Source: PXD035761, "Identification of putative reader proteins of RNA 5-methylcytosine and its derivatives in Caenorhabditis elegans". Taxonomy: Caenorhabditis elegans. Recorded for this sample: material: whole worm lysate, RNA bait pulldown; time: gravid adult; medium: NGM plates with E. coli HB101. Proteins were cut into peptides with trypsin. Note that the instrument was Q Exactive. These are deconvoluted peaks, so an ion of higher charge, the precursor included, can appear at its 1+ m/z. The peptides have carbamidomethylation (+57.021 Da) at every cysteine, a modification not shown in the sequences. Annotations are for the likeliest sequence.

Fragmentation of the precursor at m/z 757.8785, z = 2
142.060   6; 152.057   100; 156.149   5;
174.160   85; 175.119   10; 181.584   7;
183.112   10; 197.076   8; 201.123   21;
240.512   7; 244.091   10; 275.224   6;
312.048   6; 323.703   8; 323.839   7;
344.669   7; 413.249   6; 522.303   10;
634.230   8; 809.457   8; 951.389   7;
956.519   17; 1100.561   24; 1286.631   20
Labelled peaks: 175.119 = y_1; 522.303 = y_4; 809.457 = y_7; 956.519 = y_8; 1100.561 = y_10; 1286.631 = y_12; 201.123 = a_2; 244.091 = internal GEG
Proposed peptide: EVGEGSFSTVYLAR 0.90
Formula: C67H103N17O23 | Calculated monoisotopic mass: 1513.7413 Da | Mass error: +0.8 ppm | Matched intensity: 30% | Cleavages seen: 6 of 13 | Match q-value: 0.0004 | Protein's organism: Caenorhabditis elegans | Observed mass: 1513.742 Da